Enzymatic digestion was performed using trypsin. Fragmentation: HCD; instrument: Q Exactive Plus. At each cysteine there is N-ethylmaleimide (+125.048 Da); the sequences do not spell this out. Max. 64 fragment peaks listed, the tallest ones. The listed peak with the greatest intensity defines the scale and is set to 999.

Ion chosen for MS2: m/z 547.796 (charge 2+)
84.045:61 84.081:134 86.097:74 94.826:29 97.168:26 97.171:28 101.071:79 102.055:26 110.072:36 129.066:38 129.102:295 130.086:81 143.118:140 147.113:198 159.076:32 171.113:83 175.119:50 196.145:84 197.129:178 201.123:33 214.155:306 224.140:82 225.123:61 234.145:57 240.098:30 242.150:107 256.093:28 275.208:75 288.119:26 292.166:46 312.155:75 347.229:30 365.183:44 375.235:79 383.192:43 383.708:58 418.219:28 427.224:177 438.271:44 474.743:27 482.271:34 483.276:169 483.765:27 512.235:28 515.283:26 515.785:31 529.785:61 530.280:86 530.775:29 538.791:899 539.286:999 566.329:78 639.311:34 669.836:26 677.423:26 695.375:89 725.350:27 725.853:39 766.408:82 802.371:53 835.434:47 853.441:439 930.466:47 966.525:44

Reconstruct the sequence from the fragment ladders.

Precursor m/z 547.796 at 2+ works out to 1093.577 Da neutral mass.

y ladder (C-terminus first), start = water + proton (19.018):
y1 147.113: +128.095 = K
y2 275.208: +128.095 = K
y3 438.271: +163.063 = Y
y4 566.329: +128.058 = Q
y5 695.375: +129.046 = E
y6 766.408: +71.033 = A
y7 853.441: +87.033 = S
y8 966.525: +113.084 = L/I
Mass difference, last y ion to MH+: 128.06 = Q

Match = QLSAEQYKK, mass (calc.) = 1093.577 Da. Caveat: nothing in these steps tells L from I.

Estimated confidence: high
Fragment annotation: imm E-H2O at 84.045, imm K-NH3 at 84.081, imm L/I at 86.097, a1 at 101.071, imm E at 102.055, y1-H2O at 129.102, y1-NH3 at 130.086, y1 at 147.113, int SA at 159.076, int LS at 201.123, a2 at 214.155, b2-H2O at 224.140, b2-NH3 at 225.123, b2 at 242.150, y2 at 275.208, int SAE at 288.119, int YK at 292.166, b3-NH3 at 312.155, b4-NH3 at 383.192, y6++ at 383.708, y7-H2O++ at 418.219, y7++ at 427.224, y3 at 438.271, b8++ at 474.743, y8++ at 483.765, b5-NH3 at 512.235, precursor-H2O++ at 538.791, precursor-NH3++ at 539.286, y4 at 566.329, b6-H2O at 639.311, y5 at 695.375, y6 at 766.408, b7-H2O at 802.371, y7-H2O at 835.434, y7 at 853.441, b8-H2O at 930.466, y8 at 966.525